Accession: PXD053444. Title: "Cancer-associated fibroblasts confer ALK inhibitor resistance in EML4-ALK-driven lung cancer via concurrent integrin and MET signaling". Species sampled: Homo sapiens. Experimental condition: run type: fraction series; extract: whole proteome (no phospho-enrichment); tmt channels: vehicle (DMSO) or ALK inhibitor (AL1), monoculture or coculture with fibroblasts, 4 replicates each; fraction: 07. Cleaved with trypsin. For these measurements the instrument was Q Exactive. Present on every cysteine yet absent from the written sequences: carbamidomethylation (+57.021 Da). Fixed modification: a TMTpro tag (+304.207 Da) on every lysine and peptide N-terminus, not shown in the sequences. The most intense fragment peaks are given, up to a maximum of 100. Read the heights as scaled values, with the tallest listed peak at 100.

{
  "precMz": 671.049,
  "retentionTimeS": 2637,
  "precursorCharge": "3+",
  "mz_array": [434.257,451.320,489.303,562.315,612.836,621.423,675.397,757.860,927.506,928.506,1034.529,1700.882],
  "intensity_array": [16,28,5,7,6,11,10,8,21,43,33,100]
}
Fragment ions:
451.32	y1
621.42	y3
489.30	y6^2+
434.26	b1
562.32	b2
675.40	b3
1034.53	b6
Top hit: EQLTEEAREGIK
Confidence in the match: very high, 99%
Other candidates: nothing close
Elemental formula: C74[13C]14H149N19[15N]4O29
Calculated monoisotopic mass: 2010.1243 Da
Protein: DnaJ homolog subfamily B member 11 (DNAJB11, Q9UBS4)
Protein's organism: Homo sapiens